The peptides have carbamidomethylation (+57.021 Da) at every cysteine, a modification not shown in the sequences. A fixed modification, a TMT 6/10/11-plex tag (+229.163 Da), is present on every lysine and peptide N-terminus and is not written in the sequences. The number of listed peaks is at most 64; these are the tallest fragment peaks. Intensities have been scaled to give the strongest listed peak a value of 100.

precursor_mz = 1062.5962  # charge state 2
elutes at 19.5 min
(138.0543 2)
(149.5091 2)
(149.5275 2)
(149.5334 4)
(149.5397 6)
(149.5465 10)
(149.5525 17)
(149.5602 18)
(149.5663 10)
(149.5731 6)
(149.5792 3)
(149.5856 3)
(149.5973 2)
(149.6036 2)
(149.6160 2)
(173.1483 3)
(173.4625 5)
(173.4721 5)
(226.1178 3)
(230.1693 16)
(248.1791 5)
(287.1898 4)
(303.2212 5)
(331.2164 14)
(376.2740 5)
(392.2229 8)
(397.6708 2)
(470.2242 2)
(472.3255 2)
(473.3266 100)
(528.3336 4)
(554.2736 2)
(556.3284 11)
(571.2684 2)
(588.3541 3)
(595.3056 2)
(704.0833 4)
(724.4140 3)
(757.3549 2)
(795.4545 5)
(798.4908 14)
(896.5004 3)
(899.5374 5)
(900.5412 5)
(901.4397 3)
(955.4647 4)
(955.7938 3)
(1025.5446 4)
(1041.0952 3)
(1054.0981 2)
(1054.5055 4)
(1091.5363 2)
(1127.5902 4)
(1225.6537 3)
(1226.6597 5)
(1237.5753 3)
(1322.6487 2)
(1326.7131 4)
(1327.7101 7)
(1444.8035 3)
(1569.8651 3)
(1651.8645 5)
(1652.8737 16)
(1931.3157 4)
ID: TPQPAATETVTPLDPK (prob. 0.99)
Modifications: only the fixed ones
Formula: C89[13C]8H160N20[15N]2O30
Calculated monoisotopic mass: 2123.1880 Da
Intensity explained: 51%
Bond coverage: 11 of 15
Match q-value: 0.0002
From protein: Uncharacterized protein (CTHT_0044120, G0S908)
Protein positions: 54-69
Protein's organism: Chaetomium thermophilum
Precursor neutral mass: 2123.178 Da
Residues whose order the peaks leave open: P2-Q3, P4-A5, T9-V10, P12-L13
Ion assignments:
376.2740	y1
473.3266	y2
588.3541	y3
798.4908	y5
899.5374	y6
331.2164	b1
556.3284	b3
724.4140	b5
795.4545	b6
896.5004	b7
1025.5446	b8
1225.6537	b10
1326.7131	b11
1651.8645	b14
303.2212	a1
528.3336	a3
226.1178	int. PQ
470.2242	int. PAATE
571.2684	int. PAATET
230.1693	intact tag
900.5412	y6 13C

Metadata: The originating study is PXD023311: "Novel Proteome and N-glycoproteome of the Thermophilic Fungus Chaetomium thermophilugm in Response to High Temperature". Sample organism: Thermochaetoides thermophila. Sample details: strain: CGMCC 3.17990; material: mycelium; medium: CCM medium; time: 3 days growth; temperature: 30, 50 and 55 °C mixed in one TMT set; fraction: 14. The proteins underwent trypsin digestion. Instrument: Q Exactive Plus (fragmentation by HCD).